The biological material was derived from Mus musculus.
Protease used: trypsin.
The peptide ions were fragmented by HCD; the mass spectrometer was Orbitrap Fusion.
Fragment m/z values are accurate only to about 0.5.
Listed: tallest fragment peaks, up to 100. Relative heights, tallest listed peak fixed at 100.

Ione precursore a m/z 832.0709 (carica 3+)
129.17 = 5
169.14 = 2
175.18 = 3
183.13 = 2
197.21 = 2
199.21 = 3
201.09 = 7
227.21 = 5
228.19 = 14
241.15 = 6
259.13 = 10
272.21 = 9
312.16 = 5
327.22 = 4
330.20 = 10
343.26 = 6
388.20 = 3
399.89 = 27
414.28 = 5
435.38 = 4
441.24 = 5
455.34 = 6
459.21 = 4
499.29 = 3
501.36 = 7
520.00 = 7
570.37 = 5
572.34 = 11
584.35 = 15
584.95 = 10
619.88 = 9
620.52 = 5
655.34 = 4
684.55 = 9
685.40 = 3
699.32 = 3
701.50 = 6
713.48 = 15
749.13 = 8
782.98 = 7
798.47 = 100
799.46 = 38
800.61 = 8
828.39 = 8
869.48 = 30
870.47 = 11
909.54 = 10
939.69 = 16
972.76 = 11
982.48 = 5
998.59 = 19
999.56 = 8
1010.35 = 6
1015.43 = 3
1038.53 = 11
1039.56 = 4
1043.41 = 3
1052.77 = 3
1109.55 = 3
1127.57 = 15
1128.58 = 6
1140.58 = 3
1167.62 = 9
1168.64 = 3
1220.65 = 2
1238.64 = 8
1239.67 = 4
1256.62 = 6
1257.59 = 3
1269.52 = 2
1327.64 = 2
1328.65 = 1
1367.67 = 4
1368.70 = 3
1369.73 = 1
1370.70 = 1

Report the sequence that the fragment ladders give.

Precursor m/z 832.0709, charge 3+, neutral mass 2493.191 Da.

y ions: C-terminus first, starting mass water plus a proton (19.018):
y1 175.18: +156.16 = R
y2 272.21: +97.03 = P
y3 343.26: +71.05 = A
y4 414.28: +71.02 = A
y5 501.36: +87.08 = S
y6 572.34: +70.98 = A
y7 701.50: +129.16 = E
y8 798.47: +96.97 = P
y9 869.48: +71.01 = A
y10 998.59: +129.11 = E
y11 1127.57: +128.98 = E
y12 1256.62: +129.05 = E
y13 1327.64: +71.02 = A
What is left from the last y ion to MH+: 1166.56 = a stretch that the mass alone does not identify

b ladder from the N-terminus, baseline proton = 1.007:
b2 228.19: +227.18 = possibly A + R, or K/Q + V, or L/I + N (order not shown)
b3 327.22: +99.03 = V
b4 455.34: +128.12 = K/Q
b5 584.35: +129.01 = E
b6 713.48: +129.13 = E
b8 909.54: +196.06 = possibly P + V (order not shown)
b9 1038.53: +128.99 = E
b10 1167.62: +129.09 = E
b11 1238.64: +71.02 = A
b12 1367.67: +129.03 = E

These singly charged ions give only part of the sequence: [227.18 Da]V(K/Q)EE[196.06 Da]EEAEEEAPEASAAPR.

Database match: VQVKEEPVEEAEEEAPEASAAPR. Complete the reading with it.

VQ weighs 227.127, for the gap of 227.18.
PV weighs 196.121, for the gap of 196.06.
The peptide's calculated mass is 2493.187 Da.

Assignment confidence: firm, 99%
Peak annotations: y1 = 175.18, y2 = 272.21, y3 = 343.26, y4 = 414.28, y5 = 501.36, y6 = 572.34, y7 = 701.50, y8 = 798.47, y8^2 = 399.89, y9 = 869.48, y9^2 = 435.38, y10 = 998.59, y11 = 1127.57, y12 = 1256.62, y13 = 1327.64, b2 = 228.19, b3 = 327.22, b4 = 455.34, b5 = 584.35, b6 = 713.48, b8 = 909.54, b9 = 1038.53, b9^2 = 520.00, b10 = 1167.62, b11 = 1238.64, b12 = 1367.67, b12^2 = 684.55, b13^2 = 749.13, y11-H2O = 1109.55, y13-H2O^2 = 655.34, b11-H2O = 1220.65, b11^2 or y12-H2O^2 = 619.88, y8+i = 799.46, y9+i = 870.47, y10+i = 999.56, b9+i = 1039.56, y11+i = 1128.58, b10+i = 1168.64, b11+i = 1239.67, y12+i = 1257.59, y13+i = 1328.65, b12+i = 1368.70